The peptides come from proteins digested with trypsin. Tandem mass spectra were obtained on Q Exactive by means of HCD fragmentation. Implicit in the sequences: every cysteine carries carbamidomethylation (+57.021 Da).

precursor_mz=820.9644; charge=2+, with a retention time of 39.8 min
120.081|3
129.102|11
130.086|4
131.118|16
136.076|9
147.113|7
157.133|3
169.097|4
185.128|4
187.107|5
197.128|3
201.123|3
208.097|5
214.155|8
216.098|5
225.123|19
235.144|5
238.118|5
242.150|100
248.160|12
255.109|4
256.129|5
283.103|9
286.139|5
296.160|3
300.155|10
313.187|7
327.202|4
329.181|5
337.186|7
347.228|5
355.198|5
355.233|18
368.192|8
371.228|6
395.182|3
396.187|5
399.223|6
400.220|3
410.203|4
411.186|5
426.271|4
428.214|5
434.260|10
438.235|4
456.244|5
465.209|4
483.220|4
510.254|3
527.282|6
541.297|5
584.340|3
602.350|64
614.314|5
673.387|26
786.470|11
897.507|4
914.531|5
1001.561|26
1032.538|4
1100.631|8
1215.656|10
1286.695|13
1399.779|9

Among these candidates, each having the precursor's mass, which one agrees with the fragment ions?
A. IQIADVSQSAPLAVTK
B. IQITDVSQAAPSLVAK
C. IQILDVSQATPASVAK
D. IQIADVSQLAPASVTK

D, namely IQIADVSQLAPASVTK. b and y ions matched in the spectrum: 14 for A, 5 for B, 7 for C and 17 for D.

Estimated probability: 0.99
Identified fragments: [(147.113, "y1"), (248.160, "y2"), (347.228, "y3"), (434.260, "y4"), (602.350, "y6"), (673.387, "y7"), (786.470, "y8"), (914.531, "y9"), (1001.561, "y10"), (1100.631, "y11"), (1215.656, "y12"), (1286.695, "y13"), (1399.779, "y14"), (242.150, "b2"), (355.233, "b3"), (426.271, "b4"), (541.297, "b5"), (129.102, "y1-H2O"), (130.086, "y1-NH3"), (584.340, "y6-H2O"), (897.507, "y9-NH3"), (225.123, "b2-NH3"), (214.155, "a2"), (157.133, "internal IA-CO"), (169.097, "internal AP"), (185.128, "internal IA"), (187.107, "internal VS"), (201.123, "internal VT"), (216.098, "internal SQ"), (238.118, "internal PAS-H2O"), (256.129, "internal PAS"), (286.139, "internal ADV"), (300.155, "internal IAD"), (313.187, "internal QIA"), (329.181, "internal SQL"), (355.198, "internal PASV"), (399.223, "internal IADV"), (400.220, "internal SQLA"), (428.214, "internal QIAD"), (456.244, "internal PASVT")]